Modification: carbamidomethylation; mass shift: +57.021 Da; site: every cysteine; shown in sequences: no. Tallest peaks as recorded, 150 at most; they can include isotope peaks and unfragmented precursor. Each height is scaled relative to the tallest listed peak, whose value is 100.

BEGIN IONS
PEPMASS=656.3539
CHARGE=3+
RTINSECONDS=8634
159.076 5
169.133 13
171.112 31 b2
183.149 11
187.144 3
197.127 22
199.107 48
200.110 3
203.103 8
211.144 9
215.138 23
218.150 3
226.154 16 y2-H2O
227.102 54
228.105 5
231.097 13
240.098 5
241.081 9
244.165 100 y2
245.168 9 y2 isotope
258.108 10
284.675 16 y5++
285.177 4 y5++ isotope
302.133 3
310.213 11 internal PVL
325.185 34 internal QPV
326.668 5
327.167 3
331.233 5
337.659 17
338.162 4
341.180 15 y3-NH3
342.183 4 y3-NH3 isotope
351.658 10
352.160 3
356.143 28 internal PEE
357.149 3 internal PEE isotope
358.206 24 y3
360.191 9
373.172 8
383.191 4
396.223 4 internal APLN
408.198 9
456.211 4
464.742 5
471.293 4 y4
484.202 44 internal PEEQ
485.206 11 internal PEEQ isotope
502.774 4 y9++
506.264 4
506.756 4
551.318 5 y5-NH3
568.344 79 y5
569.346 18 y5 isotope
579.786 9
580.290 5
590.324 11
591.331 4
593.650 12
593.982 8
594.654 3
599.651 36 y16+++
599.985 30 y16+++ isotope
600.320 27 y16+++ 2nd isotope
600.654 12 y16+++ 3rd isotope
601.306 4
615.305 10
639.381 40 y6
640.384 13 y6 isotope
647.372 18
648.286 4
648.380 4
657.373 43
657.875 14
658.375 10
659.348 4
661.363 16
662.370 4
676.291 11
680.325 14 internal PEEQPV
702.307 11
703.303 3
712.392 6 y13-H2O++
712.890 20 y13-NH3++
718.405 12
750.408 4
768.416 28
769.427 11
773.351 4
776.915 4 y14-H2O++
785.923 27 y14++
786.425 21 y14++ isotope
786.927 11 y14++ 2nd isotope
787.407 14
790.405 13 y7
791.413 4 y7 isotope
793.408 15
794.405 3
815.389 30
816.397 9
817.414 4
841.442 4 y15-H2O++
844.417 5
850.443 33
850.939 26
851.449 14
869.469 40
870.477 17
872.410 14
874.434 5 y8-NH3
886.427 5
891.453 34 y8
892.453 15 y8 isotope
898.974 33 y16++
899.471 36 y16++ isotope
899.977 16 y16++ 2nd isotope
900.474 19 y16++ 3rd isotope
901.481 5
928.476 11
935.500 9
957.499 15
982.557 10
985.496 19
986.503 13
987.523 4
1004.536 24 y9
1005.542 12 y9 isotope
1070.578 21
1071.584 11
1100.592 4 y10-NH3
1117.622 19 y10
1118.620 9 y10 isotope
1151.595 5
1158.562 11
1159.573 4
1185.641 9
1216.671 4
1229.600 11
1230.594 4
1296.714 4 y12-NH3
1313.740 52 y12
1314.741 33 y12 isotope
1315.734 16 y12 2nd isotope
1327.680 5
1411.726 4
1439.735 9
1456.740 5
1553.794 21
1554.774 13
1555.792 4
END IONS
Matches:
- VAPEEQPVLLTEAPLNPK + a sodium ion in place of a proton (+21.982 Da) (site open) [0.90]
Observed mass: 1966.040 Da

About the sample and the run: Recorded for this sample: organism: Trichodesmium; material: colonies of mixed morphology; setting: open ocean surface, subtropical Atlantic; extract: SDS protein extract, tryptic digest. The digest was prepared with trypsin. Recorded on Q Exactive HF.